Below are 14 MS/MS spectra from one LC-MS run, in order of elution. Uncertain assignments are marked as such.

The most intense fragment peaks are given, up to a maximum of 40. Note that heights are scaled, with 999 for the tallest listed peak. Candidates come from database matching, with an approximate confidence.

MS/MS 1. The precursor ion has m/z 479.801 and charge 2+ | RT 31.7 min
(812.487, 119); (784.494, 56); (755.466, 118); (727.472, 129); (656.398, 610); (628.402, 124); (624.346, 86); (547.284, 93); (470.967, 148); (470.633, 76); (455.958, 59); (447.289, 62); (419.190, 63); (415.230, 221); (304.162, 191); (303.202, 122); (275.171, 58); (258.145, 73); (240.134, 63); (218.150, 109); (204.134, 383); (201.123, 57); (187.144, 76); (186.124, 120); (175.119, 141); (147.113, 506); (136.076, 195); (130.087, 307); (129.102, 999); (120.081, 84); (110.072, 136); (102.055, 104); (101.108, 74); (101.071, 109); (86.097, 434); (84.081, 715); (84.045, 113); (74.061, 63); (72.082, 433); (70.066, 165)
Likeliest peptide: no peptide assigned
Neutral mass: 957.587 Da

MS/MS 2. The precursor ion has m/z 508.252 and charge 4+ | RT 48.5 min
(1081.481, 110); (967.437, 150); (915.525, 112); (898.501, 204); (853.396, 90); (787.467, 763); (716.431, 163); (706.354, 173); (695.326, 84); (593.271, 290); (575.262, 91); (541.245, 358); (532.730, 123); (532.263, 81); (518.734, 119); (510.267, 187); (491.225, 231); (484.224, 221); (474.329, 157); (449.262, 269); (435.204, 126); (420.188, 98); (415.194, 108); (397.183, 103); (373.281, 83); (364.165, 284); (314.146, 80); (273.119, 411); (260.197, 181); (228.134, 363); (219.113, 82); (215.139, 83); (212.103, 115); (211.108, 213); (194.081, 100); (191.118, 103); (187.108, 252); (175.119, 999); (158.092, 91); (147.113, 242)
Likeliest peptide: none found
Neutral mass: 2028.979 Da

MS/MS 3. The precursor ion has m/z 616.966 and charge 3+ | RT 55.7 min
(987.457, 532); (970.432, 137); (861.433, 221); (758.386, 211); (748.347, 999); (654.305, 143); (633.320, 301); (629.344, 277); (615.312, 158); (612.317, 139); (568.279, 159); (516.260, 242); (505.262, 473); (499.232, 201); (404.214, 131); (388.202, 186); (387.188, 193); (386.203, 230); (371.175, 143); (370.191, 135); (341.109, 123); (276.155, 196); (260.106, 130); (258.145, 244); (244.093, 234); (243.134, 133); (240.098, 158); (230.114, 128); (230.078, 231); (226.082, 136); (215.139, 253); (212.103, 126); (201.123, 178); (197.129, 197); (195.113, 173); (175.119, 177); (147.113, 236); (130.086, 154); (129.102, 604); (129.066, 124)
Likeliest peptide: ATGYTFSSYELYWVR[Label:13C(6)] (0.30)
Neutral mass: 1847.876 Da
Matched peaks: 629.344 y4 | 230.114 b3 +ATG | 612.317 y4-NH3 | 212.103 b3-H2O

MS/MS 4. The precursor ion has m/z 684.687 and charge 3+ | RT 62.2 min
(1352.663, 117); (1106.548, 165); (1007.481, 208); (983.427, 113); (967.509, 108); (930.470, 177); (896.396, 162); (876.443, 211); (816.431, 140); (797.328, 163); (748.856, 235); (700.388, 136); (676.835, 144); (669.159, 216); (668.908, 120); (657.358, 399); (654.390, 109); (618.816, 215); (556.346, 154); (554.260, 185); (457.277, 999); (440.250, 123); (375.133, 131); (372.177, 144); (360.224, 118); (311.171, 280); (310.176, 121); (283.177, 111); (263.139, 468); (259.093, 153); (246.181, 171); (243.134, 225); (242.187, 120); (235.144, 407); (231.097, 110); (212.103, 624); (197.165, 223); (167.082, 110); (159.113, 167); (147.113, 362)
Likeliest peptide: no confident match
Neutral mass: 2051.039 Da

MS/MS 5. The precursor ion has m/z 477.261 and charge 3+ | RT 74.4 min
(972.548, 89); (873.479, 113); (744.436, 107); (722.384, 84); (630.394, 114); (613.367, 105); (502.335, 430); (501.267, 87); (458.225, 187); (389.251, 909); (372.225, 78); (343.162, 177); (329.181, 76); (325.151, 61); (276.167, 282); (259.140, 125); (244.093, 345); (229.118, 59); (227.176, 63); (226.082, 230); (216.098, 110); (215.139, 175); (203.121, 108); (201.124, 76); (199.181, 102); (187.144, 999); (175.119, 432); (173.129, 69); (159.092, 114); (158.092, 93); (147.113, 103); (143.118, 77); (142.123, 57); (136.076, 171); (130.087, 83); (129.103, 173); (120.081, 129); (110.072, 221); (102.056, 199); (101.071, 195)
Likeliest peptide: QLVESDMNGLR[Label:13C(6)]R[Label:13C(6)] (0.30)
Neutral mass: 1428.761 Da
Matched peaks: 873.479 y7 | 101.071 a1 | 102.056 immonium E

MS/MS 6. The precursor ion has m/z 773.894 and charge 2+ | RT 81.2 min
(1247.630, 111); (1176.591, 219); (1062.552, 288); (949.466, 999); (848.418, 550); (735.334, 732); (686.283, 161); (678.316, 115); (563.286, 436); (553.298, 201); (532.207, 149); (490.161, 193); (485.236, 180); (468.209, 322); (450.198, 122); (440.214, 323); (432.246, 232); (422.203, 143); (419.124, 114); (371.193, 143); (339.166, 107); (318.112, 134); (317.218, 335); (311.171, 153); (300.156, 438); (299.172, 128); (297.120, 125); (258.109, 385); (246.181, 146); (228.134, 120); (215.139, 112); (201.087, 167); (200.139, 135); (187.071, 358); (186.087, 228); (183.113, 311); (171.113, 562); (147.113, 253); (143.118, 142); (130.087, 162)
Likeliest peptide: no confident match
Neutral mass: 1545.773 Da

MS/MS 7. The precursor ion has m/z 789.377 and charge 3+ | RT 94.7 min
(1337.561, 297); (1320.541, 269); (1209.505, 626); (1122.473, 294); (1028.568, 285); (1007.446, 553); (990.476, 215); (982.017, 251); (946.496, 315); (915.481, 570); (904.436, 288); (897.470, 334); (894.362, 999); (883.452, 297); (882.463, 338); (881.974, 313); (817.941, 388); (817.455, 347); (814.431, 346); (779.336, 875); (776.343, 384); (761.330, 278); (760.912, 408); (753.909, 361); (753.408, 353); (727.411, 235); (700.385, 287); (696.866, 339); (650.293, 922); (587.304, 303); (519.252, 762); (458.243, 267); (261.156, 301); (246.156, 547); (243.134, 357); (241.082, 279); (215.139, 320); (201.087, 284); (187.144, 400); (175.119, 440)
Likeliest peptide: LEWMGYIHYSGNTSYNPSLK[Label:13C(6)] (0.50)
Neutral mass: 2365.109 Da
Matched peaks: 727.411 y6 | 814.431 y7 +S | 915.481 y8 +T | 458.243 y8++ | 587.304 y11++ +SGN | 243.134 b2 +LE | 1007.446 b17++ | 897.470 y8-H2O | 215.139 a2

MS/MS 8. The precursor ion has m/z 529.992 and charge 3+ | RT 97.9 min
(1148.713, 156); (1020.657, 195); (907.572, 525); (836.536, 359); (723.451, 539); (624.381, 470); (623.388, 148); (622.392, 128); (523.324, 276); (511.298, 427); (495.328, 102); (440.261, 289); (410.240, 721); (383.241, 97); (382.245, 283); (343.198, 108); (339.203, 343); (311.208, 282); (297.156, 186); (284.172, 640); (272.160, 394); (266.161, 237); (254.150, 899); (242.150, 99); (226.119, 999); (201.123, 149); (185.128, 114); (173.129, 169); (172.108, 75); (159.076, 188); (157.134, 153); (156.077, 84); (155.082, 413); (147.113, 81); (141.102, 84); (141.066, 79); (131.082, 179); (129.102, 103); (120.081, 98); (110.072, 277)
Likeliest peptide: no confident match
Neutral mass: 1586.954 Da

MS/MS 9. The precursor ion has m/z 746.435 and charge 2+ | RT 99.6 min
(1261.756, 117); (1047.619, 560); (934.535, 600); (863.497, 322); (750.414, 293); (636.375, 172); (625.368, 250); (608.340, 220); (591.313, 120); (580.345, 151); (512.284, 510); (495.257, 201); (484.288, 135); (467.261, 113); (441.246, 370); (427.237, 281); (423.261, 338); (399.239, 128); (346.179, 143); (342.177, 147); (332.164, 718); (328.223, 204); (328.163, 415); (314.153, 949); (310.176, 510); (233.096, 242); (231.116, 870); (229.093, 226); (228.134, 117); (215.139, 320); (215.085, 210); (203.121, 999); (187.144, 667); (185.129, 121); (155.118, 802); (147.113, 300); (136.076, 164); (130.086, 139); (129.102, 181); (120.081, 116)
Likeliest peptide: no peptide assigned
Neutral mass: 1490.855 Da

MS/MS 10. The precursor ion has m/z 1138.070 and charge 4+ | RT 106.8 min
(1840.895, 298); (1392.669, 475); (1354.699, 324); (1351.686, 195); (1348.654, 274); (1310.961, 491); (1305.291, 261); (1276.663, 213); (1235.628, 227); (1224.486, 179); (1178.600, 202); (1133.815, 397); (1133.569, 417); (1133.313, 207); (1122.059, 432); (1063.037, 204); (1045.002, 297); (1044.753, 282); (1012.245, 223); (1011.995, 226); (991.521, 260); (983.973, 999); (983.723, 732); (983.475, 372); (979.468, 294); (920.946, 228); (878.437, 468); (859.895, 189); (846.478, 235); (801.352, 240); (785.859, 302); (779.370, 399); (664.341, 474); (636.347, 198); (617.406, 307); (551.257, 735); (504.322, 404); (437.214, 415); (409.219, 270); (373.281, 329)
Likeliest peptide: unassigned
Neutral mass: 4548.251 Da

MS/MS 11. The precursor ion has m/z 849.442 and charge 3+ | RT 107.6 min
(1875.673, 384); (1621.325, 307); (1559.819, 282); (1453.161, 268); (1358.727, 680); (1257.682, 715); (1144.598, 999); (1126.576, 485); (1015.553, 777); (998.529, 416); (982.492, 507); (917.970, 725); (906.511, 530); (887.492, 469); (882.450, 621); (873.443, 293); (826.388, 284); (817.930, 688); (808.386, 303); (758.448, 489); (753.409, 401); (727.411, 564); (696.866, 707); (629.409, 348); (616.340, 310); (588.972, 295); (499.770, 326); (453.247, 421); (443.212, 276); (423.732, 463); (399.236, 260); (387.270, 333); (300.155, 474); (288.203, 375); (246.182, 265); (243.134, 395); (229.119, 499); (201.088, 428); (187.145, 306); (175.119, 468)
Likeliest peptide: none found
Neutral mass: 2545.304 Da

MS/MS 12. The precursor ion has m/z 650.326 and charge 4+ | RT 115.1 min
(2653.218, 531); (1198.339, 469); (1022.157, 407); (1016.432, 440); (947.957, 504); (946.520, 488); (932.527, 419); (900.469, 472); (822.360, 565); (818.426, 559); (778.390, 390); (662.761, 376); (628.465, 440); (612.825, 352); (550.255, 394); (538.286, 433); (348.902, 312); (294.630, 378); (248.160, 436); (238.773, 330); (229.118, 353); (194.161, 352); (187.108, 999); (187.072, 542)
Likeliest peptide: no reliable match
Neutral mass: 2597.275 Da

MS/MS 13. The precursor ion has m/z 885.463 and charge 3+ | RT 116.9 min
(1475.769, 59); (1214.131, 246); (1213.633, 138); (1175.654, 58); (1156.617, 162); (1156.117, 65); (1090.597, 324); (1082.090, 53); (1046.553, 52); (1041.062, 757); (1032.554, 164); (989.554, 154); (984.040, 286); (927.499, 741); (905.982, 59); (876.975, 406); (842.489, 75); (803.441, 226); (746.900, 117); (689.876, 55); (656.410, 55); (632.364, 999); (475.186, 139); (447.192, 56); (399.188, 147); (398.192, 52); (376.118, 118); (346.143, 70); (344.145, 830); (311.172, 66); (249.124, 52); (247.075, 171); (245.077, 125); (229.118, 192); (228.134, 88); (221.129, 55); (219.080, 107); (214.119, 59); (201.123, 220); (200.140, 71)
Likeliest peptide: none found
Neutral mass: 2653.367 Da

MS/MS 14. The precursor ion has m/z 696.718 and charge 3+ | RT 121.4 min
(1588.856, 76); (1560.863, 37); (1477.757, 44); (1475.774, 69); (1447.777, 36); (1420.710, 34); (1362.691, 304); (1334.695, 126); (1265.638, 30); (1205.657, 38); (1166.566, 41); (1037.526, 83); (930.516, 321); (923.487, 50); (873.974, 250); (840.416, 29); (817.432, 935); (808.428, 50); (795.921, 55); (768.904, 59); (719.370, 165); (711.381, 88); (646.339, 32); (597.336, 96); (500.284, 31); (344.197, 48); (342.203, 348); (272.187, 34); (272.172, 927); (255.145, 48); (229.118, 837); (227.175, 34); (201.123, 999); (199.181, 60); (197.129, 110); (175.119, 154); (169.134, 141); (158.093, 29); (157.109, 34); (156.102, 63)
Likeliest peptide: VELQAK[Label:13C(6)]ADTLTDEINFLR[Label:13C(6)] (0.25)
Neutral mass: 2087.132 Da
Matched peaks: 873.974 y15++ | 930.516 y16++ +L | 229.118 b2 +VE | 342.203 b3 +L | 646.339 b12++ | 1420.710 b13 +E | 201.123 a2

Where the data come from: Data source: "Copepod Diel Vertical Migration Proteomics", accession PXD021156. Organism(s): Pleuromamma xiphias. Sample details: material: whole body (single copepod); setting: open ocean, subtropical Atlantic, plankton tow. Protease used: trypsin. These are HCD spectra acquired on Q Exactive.